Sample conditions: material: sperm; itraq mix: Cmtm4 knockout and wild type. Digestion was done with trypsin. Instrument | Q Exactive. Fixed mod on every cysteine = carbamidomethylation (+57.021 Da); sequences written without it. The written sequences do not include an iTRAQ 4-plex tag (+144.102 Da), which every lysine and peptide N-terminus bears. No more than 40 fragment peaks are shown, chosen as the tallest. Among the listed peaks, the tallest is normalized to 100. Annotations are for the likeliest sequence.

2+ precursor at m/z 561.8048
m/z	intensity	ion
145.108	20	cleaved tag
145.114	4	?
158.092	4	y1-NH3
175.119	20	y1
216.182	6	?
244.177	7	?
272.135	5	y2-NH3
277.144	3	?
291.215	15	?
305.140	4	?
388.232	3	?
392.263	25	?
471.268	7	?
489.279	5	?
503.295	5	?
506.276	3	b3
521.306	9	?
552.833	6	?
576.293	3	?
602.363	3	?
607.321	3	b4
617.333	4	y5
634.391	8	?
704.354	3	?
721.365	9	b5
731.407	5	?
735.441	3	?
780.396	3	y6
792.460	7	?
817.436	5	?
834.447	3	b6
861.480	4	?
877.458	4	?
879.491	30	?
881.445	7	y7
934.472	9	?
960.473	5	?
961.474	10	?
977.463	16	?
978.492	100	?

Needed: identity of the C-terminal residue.
R, arginine.

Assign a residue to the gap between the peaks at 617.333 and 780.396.
Difference 163.063, in line with tyrosine (Y) (residue mass 163.063).

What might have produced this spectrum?
PTYTNLNR (confidence 99%)

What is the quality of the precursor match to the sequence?
Calculation gives m/z 561.8048, hence an error of -0.1 ppm.

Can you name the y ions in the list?
y1, y5, y6 and y7.